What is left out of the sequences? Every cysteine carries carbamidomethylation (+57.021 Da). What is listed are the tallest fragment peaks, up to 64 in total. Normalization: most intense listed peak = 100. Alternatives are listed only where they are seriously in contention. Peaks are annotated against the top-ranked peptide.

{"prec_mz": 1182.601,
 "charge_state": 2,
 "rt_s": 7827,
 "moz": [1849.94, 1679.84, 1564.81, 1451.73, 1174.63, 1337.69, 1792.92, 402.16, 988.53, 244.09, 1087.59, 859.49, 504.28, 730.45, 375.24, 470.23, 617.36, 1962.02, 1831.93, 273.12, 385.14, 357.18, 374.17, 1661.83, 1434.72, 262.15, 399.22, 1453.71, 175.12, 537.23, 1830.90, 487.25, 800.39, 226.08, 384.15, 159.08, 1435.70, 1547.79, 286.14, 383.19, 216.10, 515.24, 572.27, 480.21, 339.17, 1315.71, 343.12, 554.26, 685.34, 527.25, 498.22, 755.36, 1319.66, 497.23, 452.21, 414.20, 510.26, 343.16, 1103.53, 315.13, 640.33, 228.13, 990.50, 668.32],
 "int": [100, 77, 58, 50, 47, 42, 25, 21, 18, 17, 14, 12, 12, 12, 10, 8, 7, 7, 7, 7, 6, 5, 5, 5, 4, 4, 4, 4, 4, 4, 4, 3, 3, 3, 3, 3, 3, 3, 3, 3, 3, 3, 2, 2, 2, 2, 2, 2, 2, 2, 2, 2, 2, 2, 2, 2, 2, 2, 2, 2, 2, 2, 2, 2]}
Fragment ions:
175.12: y1 +R
262.15: y2 +S
375.24: y3 +L
504.28: y4 +E
617.36: y5 +I
730.45: y6 +L
859.49: y7 +E
988.53: y8 +E
1087.59: y9 +V
1174.63: y10 +S
1337.69: y11 +Y
1451.73: y12 +N
1564.81: y13 +L
1679.84: y14 +D
1792.92: y15 +L
1849.94: y16 +G
159.08: b2 +SA
273.12: b3 +N
402.16: b4 +E
515.24: b5 +I
572.27: b6 +G
685.34: b7 +L
487.25: y4-NH3
1434.72: y12-NH3
1547.79: y13-NH3
1661.83: y14-H2O
1831.93: y16-H2O
384.15: b4-H2O
385.14: b4-NH3
497.23: b5-H2O
498.22: b5-NH3
554.26: b6-H2O
668.32: b7-NH3
374.17: a4
216.10: internal-NE-CO
226.08: internal-NE-H2O
228.13: internal-LN
244.09: internal-NE
286.14: internal-GLD
315.13: internal-ANE
339.17: internal-NEI-H2O
357.18: internal-NEI
399.22: internal-IGLD
414.20: internal-NEIG
Best hit: SANEIGLDLNYSVEELIELSR - very strong
Modifications: none; Formula: C102H166N26O38; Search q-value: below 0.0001; Measured neutral mass: 2363.187 Da; Stretches of unproven order: S1-A2

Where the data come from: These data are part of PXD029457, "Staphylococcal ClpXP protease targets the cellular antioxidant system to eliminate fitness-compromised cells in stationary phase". Origin (species): Staphylococcus aureus. Protease used: trypsin. For these measurements the instrument was Orbitrap Fusion Lumos.